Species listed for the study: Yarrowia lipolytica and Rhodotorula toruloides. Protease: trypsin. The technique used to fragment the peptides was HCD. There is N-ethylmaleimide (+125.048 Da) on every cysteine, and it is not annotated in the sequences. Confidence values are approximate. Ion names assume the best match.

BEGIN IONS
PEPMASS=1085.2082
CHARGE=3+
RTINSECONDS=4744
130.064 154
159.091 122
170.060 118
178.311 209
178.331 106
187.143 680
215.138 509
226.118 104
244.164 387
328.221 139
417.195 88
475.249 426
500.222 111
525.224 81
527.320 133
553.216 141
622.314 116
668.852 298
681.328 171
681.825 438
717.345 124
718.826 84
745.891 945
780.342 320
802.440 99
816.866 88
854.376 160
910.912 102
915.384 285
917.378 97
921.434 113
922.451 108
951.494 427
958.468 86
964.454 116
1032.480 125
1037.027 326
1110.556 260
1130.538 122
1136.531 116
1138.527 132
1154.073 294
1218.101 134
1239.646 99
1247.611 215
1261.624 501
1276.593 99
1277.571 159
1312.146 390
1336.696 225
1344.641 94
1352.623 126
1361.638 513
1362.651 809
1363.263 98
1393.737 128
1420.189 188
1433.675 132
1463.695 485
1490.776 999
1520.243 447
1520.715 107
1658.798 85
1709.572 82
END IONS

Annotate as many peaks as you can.
y2 at 244.164, y5 at 527.320, y11 at 1239.646, y12 at 1336.696, y12²⁺ at 668.852, y13 at 1393.737, y14 at 1490.776, y14²⁺ at 745.891, y15²⁺ at 802.440, y18²⁺ at 951.494, y20²⁺ at 1037.027, y21²⁺ at 1110.556, y22²⁺ at 1154.073, y23²⁺ at 1218.101, y24²⁺ at 1261.624, y25²⁺ at 1312.146, y26²⁺ at 1362.651, y27²⁺ at 1420.189, y28²⁺ at 1463.695, y29²⁺ at 1520.243, b2 at 215.138, b3 at 328.221, b13 at 1352.623, a2 at 187.143, internal LSDT at 417.195

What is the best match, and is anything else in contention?
* TILSDTTSQSFGNPNSLPGPPPSHFFPSVPK (0.99)

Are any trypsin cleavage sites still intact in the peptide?
No, none.

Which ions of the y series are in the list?
y2, y5, y11, y12, y13, y14, y15, y18, y20, y21, y22, y23, y24, y25, y26, y27, y28 and y29.